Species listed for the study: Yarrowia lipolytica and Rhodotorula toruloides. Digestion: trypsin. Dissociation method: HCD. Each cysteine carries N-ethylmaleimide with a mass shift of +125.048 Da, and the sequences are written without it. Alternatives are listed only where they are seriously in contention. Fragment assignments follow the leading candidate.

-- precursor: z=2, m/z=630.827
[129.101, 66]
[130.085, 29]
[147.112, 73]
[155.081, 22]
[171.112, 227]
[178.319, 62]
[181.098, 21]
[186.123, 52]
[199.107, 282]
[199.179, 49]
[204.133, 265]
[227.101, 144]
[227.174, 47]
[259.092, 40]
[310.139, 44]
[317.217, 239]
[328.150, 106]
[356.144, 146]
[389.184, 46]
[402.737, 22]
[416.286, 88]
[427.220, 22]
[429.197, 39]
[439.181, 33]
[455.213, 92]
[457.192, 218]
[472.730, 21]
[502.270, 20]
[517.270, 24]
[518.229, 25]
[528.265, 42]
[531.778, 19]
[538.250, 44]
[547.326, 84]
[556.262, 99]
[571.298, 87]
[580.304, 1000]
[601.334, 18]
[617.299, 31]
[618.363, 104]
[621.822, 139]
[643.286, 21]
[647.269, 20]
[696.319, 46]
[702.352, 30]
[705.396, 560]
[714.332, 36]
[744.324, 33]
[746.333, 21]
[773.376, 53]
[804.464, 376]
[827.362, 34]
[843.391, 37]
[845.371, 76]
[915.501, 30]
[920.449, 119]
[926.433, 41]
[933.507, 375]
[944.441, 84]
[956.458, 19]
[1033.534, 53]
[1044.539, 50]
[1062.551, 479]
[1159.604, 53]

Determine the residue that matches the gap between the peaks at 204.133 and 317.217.
The peaks are 113.084 apart, matching leucine or isoleucine (L/I) with residue mass 113.084.

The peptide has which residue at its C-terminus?
K, lysine.

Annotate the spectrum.
147.112 is y1 +K, 204.133 is y2 +G, 317.217 is y3 +L, 416.286 is y4 +V, 547.326 is y5 +M, 618.363 is y6 +A, 705.396 is y7 +S, 804.464 is y8 +V, 402.737 is y8++, 933.507 is y9 +E, 1062.551 is y10 +E, 531.778 is y10++, 1159.604 is y11 +P, 580.304 is y11++, 199.107 is b2 +TP, 328.150 is b3 +E, 457.192 is b4 +E, 556.262 is b5 +V, 643.286 is b6 +S, 714.332 is b7 +A, 845.371 is b8 +M, 944.441 is b9 +V, 129.101 is y1-H2O, 130.085 is y1-NH3, 186.123 is y2-H2O, 601.334 is y6-NH3, 915.501 is y9-H2O, 1044.539 is y10-H2O, 571.298 is y11-H2O++, 181.098 is b2-H2O, 310.139 is b3-H2O, 439.181 is b4-H2O, 538.250 is b5-H2O, 696.319 is b7-H2O, 827.362 is b8-H2O, 926.433 is b9-H2O, 171.112 is a2, 429.197 is a4, 528.265 is a5, 621.822 is precursor-H2O++, 227.101 is internal PE, 259.092 is internal EE, 356.144 is internal PEE, 389.184 is internal VSAM, 455.213 is internal PEEV

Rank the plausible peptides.
1. TPEEVSAMVLGK [very high]

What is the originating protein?
non-chaperonin molecular chaperone ATPase (RHTO0S_03e07932g, A0A061AMC0, Rhodotorula toruloides), residues 147 to 158; number of other genes with the same peptide: 3.

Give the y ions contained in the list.
y1, y2, y3, y4, y5, y6, y7, y8, y9, y10 and y11.

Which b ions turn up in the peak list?
b2, b3, b4, b5, b6, b7, b8 and b9.